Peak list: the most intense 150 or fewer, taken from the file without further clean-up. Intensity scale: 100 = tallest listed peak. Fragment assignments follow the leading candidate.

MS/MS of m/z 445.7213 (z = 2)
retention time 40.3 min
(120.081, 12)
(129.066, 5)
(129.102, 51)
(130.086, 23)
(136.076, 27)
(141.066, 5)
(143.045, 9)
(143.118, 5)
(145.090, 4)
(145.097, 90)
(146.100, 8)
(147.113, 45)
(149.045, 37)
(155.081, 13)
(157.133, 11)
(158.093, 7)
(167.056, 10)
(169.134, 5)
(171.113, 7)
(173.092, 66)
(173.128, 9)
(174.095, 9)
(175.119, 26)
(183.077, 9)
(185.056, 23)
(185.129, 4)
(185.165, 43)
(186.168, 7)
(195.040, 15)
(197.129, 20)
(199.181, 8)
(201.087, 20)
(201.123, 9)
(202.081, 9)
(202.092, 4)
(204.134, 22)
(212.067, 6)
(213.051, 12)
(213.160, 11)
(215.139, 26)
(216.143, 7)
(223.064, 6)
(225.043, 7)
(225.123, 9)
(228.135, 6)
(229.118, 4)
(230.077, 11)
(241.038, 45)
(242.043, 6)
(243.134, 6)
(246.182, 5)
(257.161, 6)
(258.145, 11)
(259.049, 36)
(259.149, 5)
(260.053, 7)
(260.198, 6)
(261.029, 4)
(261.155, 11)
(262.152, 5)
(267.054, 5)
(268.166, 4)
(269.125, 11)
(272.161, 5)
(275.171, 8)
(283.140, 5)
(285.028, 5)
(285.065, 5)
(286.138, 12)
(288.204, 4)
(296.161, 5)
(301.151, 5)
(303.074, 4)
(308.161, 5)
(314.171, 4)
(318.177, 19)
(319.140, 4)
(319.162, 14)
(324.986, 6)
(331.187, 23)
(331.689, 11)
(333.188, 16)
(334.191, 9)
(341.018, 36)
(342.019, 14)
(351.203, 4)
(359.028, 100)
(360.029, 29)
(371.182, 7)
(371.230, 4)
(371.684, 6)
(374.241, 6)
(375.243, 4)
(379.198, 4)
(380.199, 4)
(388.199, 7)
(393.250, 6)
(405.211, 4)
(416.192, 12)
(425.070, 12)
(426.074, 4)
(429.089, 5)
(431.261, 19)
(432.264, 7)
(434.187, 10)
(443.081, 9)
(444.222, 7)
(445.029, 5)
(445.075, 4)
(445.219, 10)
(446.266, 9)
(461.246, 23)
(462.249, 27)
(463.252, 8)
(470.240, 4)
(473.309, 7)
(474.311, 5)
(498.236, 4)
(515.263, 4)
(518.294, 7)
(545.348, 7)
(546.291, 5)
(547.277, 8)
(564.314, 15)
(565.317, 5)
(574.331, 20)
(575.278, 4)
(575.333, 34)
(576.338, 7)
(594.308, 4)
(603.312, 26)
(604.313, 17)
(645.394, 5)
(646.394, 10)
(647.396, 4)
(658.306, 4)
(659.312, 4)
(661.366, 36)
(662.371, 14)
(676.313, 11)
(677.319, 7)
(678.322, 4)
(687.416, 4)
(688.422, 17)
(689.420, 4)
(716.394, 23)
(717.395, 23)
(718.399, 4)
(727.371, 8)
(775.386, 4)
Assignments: 147.11 [y1], 246.18 [y2], 393.25 [y3], 564.31 [y5], 661.37 [y6], 331.19 [y6^2], 230.08 [b2], 129.10 [y1-H2O], 130.09 [y1-NH3], 212.07 [b2-H2O], 213.05 [b2-NH3], 202.08 [a2], 120.08 [imm F], 331.69 [y6^2 M+1], 565.32 [y5 M+1], 662.37 [y6 M+1]
First choice: DNPGNFVK - high
Modified residues: none
Molecular formula: C39H59N11O13
Mass error: -1.5 ppm
Matched intensity: 15%
Cleavages seen: 5 of 7
From protein: TRAF family member-associated NF-kappa-B activator (TANK, Q92844)
Order not fixed by the main ion series: D1-N2, G4-N5
Apparently also in the isolation window: EALLQASR/2 at m/z 444.25, with 175.12 [y1], 201.09 [b2], 262.15 [y2], 314.17 [b3], 333.19 [y3], 461.25 [y4], 574.33 [y5], 687.42 [y6]

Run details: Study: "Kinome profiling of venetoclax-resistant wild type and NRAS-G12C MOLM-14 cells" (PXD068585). Sample: Homo sapiens. Digestion: trypsin. Instrument: Q Exactive HF (fragmentation by HCD).